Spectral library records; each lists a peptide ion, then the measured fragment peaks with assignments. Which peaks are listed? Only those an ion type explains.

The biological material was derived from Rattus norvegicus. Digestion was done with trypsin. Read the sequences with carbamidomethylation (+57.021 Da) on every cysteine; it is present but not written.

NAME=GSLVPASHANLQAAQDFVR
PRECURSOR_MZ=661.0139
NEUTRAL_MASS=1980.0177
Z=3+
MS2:
101.0714 [111] <Imm-Q> / 110.0716 [464] <Imm-H> / 120.0811 [109] <Imm-F> / 127.0503 [85] <b2-H2O> / 169.0973 [91] <internal-PA> / 175.1189 [375] <y1> /
197.1036 [104] <internal-SH-CO> / 209.1032 [97] <internal-HA> / 225.0980 [154] <internal-SH> / 240.1342 [1000] <b3-H2O> / 258.1449 [431] <b3> / 296.1350 [93] <internal-ASH> /
393.1887 [125] <internal-PASH> / 421.2557 [254] <y3> / 436.2308 [71] <internal-HANL> / 464.2253 [135] <internal-PASHA> / 536.2821 [89] <y4> / 578.2675 [91] <internal-PASHAN> /
664.3401 [104] <y5> / 735.3781 [170] <y6> / 806.4159 [248] <y7> / 812.9113 [128] <y15 2+> / 917.4515 [75] <b10-NH3> / 934.4729 [209] <b10> /
1047.5580 [123] <b11> / 1161.6025 [264] <y10> / 1232.6394 [280] <y11>
Confidence: 99%